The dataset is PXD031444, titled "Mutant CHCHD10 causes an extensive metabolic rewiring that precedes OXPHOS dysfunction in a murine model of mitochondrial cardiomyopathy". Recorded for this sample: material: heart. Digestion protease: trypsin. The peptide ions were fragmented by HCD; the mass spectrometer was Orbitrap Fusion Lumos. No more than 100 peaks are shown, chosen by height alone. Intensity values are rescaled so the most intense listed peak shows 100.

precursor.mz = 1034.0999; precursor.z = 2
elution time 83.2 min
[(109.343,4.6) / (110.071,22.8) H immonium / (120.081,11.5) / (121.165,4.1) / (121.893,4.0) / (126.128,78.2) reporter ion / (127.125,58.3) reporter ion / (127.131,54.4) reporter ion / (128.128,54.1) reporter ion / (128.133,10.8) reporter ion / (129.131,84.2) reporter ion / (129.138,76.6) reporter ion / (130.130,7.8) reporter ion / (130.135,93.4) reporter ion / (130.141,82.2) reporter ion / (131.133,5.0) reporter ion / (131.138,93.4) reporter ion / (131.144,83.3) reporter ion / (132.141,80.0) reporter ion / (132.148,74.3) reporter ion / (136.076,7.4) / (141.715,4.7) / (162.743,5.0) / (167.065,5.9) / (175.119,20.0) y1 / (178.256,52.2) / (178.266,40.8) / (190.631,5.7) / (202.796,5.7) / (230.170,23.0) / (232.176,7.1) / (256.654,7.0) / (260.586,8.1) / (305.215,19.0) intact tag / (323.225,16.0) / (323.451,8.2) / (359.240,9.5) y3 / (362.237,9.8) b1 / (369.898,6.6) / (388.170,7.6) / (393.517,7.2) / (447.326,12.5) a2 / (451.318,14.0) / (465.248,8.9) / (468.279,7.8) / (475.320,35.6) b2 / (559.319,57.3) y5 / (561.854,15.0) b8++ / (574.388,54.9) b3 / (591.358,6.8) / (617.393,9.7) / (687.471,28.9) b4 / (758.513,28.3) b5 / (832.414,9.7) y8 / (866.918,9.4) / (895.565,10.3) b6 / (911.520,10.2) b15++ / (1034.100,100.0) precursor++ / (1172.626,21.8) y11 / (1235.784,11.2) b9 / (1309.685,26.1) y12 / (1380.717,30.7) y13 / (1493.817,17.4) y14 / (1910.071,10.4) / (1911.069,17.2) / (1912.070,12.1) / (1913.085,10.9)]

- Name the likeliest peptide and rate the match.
  [+304.2071]-GLVIAHNLLSADAELAR (0.99)

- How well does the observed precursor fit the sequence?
  Taking 1034.0977 as the calculated m/z, the error equals +2.1 ppm.

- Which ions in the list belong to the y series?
  y1, y3, y5, y8, y11, y12, y13 and y14.